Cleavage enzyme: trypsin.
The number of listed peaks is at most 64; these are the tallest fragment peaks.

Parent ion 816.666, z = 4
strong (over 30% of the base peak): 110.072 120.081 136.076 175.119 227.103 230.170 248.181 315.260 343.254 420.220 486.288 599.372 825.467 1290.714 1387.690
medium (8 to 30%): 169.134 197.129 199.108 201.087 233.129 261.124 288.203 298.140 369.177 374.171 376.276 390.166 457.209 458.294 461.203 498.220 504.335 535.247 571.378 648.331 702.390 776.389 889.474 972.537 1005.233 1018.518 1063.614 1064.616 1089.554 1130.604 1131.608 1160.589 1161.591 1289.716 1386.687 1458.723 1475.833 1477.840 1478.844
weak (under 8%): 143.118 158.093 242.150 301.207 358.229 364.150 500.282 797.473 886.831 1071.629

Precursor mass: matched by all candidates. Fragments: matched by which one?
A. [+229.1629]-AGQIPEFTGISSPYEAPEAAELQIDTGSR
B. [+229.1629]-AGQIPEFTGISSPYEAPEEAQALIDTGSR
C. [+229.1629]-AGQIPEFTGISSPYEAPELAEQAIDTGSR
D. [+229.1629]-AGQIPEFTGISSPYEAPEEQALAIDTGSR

A = [+229.1629]-AGQIPEFTGISSPYEAPEAAELQIDTGSR. Ion matches (b and y): 17 for A, 13 for B, 13 for C and 13 for D.

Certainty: firm, 99%
Fragment ions:
175.119 → y1
420.220 → y4
535.247 → y5
648.331 → y6
776.389 → y7
889.474 → y8
1018.518 → y9
1089.554 → y10
1160.589 → y11
1386.687 → y13
301.207 → b1
358.229 → b2
486.288 → b3
599.372 → b4
825.467 → b6
972.537 → b7
1130.604 → b9
158.093 → y1-NH3
458.294 → a3
571.378 → a4
797.473 → a6
298.140 → internal EAP
364.150 → internal YEA
369.177 → internal APEA
374.171 → internal PEF
390.166 → internal PYE
461.203 → internal PYEA
498.220 → internal PEAAE
120.081 → imm(F)
136.076 → imm(Y)
230.170 → whole tag
1131.608 → b9 M+1
1161.591 → y11 M+1
1387.690 → y13 M+1